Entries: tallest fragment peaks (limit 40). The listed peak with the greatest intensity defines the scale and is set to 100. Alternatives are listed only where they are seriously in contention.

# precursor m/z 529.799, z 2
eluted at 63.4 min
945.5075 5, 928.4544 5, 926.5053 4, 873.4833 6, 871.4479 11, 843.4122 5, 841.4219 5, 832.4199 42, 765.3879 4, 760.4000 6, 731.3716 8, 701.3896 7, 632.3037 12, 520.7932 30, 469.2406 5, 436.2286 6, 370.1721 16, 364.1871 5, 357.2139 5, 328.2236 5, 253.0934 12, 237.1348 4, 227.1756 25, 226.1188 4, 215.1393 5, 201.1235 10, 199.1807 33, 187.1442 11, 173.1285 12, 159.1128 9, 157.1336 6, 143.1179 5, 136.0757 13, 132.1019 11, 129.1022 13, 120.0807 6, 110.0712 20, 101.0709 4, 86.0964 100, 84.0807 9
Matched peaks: y3 +HDV = 370.1721 | y4 +V = 469.2406 | y5 +Y = 632.3037 | y6 +V = 731.3716 | y7 +T = 832.4199 | y8 +L = 945.5075 | b2 +IL = 227.1756 | b3 +T = 328.2236 | y4-H2O++ = 226.1188 | a2 = 199.1807 | precursor-H2O++ = 520.7932 | TV-CO internal = 173.1285 | LT-CO internal = 187.1442 | TV internal = 201.1235 | LT internal = 215.1393 | VH internal = 237.1348 | HD internal = 253.0934 | TVY internal = 364.1871 | imm. L/I = 86.0964 | imm. H = 110.0712 | imm. Y = 136.0757
ID: ILTVYVHDV (secure, 99%)
Explained intensity: 75%
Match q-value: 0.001
Protein: Protocadherin Fat 4 (FAT4, Q6V0I7)
Species: Homo sapiens
Observed mass: 1057.583 Da
Stretches of unproven order: H7-V9

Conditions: Species: Homo sapiens. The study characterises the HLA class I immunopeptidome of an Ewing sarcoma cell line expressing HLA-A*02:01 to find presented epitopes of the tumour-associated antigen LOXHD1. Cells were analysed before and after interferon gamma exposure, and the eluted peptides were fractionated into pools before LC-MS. The sample: run type: fraction series; strain: SK-N-MC expressing HLA-A*02:01; material: cells; health: Ewing sarcoma; treatment: interferon gamma; dose: 100 IU/mL; time: 24 h; extract: HLA class I peptides (bb7.2 immunoprecipitation); fraction: 1. Measurement was carried out with no protease digestion. Recorded with HCD fragmentation (instrument: Orbitrap Fusion).